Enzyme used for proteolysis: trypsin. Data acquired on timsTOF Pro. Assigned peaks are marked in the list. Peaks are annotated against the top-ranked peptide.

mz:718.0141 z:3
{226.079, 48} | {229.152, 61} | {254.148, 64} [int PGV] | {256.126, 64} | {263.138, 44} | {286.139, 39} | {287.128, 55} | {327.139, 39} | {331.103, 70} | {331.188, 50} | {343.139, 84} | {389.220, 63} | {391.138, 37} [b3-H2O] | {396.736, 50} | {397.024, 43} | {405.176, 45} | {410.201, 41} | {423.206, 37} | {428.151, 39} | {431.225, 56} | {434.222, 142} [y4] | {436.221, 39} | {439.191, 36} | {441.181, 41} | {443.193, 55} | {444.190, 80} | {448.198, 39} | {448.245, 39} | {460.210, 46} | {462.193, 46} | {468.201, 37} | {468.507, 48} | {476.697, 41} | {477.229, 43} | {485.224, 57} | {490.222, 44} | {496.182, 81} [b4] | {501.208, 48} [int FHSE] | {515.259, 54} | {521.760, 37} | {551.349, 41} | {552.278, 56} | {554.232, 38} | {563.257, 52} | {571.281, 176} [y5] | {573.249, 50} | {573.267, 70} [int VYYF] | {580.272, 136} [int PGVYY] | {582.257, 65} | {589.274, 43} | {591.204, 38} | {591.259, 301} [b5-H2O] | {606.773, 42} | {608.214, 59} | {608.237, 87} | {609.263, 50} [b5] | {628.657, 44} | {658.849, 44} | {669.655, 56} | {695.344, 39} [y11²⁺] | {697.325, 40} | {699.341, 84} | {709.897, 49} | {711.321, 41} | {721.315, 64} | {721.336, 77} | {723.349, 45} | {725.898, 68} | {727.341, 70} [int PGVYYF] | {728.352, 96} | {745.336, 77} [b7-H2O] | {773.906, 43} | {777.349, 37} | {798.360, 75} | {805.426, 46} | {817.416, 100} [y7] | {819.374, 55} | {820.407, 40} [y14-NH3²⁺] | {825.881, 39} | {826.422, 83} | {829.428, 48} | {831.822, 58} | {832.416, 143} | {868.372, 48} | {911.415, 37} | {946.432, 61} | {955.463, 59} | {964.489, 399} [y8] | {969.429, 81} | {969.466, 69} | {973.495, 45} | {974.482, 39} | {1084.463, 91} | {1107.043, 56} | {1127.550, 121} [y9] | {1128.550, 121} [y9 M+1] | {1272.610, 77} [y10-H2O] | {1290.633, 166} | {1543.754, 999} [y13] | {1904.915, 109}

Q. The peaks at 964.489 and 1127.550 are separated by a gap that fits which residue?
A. Gap: 163.061 | Match: tyrosine (Y) | Residue mass: 163.063

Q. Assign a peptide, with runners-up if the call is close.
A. FTC(cam)SIPGVYYFVFHSEAK (99%)